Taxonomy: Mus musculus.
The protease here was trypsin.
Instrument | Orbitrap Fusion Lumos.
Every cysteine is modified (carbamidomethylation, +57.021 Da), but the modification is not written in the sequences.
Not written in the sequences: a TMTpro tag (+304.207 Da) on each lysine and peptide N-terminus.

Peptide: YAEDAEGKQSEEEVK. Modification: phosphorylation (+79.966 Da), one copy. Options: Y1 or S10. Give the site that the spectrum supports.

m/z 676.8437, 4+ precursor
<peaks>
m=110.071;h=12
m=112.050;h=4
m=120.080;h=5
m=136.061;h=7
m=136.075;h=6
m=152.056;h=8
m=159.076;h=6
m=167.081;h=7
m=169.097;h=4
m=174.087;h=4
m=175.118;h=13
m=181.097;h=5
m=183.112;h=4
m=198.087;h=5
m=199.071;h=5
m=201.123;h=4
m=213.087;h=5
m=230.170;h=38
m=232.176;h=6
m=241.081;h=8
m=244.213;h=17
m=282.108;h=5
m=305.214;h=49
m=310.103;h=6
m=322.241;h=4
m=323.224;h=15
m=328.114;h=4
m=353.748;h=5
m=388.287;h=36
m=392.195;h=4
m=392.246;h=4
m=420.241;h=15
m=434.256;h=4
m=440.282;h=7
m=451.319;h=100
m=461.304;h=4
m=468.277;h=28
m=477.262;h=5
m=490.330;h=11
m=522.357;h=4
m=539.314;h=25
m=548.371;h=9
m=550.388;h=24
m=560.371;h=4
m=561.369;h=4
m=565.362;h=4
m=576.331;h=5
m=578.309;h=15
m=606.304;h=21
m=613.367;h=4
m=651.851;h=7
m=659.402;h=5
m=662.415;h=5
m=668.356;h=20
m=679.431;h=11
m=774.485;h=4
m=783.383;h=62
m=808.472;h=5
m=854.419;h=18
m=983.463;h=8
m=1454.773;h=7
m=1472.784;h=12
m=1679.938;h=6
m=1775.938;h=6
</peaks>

Modification at S10 explains b_1 at 468.277, b_2 at 539.314 and b_4 at 783.383; modification at Y1 does not. The site of modification is S10; the peptide is YAEDAEGKQS(ph)EEEVK.

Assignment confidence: 99%
Ion assignments: 136.075 is immonium Y, 305.214 is tag ion, 440.282 is a_1, 451.319 is y_1, 468.277 is b_1, 490.330 is int GK, 539.314 is b_2, 550.388 is y_2, 561.369 is int KQ, 668.356 is b_3, 679.431 is y_3, 783.383 is b_4, 808.472 is y_4, 854.419 is b_5, 983.463 is b_6, 1454.773 is b_8-H2O, 1472.784 is b_8